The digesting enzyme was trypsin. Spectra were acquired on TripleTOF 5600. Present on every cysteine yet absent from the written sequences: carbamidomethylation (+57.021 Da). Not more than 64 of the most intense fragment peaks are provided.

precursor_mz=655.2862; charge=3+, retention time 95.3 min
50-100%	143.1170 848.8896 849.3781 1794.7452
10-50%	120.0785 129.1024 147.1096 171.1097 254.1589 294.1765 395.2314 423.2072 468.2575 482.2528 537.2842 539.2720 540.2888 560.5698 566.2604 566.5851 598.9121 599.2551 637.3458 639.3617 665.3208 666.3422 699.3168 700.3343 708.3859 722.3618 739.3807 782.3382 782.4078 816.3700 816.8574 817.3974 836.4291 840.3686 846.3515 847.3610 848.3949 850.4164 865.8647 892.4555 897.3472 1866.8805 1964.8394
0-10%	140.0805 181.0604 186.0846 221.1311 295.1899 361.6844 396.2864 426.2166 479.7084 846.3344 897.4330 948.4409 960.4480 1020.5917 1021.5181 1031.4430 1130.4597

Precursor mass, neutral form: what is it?
The calculation (m/z − 1.00728) × 3 returns 1962.837 Da.

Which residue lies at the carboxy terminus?
Lysine (K)

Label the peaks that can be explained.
{"143.12": "a2", "171.11": "b2", "395.23": "y3", "699.32": "y6", "846.35": "y7", "848.39": "y15-H3PO4++", "294.18": "y2", "147.11": "y1", "539.27": "y5", "892.46": "b9-H3PO4", "120.08": "imm F", "129.10": "y1-H2O", "482.25": "y4", "1031.44": "y9"}

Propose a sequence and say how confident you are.
AVPRVDS(ph)QGQM(ox)CGSTFK
How sure: 99%